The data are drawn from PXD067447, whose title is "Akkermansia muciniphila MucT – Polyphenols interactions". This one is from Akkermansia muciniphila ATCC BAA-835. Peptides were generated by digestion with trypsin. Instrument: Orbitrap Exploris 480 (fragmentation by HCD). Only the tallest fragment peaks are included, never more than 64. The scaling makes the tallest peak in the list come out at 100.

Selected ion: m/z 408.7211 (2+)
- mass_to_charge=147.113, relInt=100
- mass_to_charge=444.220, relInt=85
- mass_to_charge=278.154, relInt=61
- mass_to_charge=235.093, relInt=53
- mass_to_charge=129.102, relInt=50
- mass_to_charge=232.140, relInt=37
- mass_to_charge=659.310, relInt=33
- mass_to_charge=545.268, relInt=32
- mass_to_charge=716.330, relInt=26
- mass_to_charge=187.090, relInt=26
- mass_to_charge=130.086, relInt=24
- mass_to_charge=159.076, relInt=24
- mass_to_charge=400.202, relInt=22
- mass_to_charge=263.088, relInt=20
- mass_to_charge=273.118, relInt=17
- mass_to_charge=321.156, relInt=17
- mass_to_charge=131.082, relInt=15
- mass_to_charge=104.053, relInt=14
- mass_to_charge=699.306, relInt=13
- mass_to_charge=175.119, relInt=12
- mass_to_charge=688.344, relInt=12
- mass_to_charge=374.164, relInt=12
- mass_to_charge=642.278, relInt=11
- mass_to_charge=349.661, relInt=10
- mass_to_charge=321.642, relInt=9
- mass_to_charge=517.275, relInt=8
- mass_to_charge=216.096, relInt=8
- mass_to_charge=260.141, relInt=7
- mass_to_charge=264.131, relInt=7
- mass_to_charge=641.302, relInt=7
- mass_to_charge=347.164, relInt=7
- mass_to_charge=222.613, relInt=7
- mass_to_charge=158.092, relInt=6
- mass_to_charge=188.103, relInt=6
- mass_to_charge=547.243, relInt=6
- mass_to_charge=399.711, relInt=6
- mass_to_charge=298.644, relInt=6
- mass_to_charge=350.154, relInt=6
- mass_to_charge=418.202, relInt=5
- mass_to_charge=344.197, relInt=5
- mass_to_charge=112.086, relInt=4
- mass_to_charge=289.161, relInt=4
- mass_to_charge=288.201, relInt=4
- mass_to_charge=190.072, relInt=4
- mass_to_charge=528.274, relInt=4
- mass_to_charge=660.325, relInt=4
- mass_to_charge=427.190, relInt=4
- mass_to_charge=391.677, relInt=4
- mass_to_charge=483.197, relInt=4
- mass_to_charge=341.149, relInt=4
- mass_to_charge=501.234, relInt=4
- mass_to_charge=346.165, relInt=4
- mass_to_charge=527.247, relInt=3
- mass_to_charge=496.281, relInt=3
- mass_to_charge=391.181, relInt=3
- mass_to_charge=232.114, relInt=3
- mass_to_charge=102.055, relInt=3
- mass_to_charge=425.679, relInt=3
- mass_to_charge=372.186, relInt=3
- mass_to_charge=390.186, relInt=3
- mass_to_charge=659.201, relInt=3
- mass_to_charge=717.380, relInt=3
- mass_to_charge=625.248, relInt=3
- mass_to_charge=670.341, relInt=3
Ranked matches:
1. KGNPVC[+71.0371]K - 0.90
Mods: propionamide on C6 | Elemental formula: C34H61N11O10S | Calculated monoisotopic mass: 815.4324 Da | Error: -5.8 ppm | Share of listed intensity explained: 27% | Precursor neutral mass: 815.428 Da
Marked peaks: 147.113 = y1+ | 321.156 = y2+ | 517.275 = y4+ | 688.344 = y6+ | 496.281 = b5+ | 670.341 = b6+ | 129.102 = y1-H2O+ | 130.086 = y1-NH3+ | 399.711 = prec-H2O++ | 400.202 = prec-NH3++